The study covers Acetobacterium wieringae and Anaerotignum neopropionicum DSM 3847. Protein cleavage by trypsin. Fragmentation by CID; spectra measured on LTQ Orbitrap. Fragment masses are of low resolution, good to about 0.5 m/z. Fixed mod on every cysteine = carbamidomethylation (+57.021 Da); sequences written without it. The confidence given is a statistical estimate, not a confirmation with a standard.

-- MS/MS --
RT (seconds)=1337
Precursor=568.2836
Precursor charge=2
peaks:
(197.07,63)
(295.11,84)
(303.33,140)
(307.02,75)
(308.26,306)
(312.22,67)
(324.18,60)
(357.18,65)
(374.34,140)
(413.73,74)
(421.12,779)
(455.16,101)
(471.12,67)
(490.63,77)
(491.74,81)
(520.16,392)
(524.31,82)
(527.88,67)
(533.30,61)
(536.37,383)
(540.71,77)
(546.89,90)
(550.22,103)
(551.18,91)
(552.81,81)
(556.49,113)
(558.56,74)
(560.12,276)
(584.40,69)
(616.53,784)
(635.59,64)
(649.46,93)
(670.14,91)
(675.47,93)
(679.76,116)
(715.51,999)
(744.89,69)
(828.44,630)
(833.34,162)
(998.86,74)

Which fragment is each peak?
y3+ +GAR = 303.33, y4+ +A = 374.34, y6+ +EI = 616.53, y7+ +V = 715.51, y8+ +L = 828.44, b2+ +M[Oxidation]C = 308.26, b3+ +L = 421.12, b4+ +V = 520.16, b5+ +E = 649.46, b7+ +IA = 833.34, y4-NH3+ = 357.18

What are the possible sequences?
M[Oxidation]CLVEIAGAR
How sure: 0.99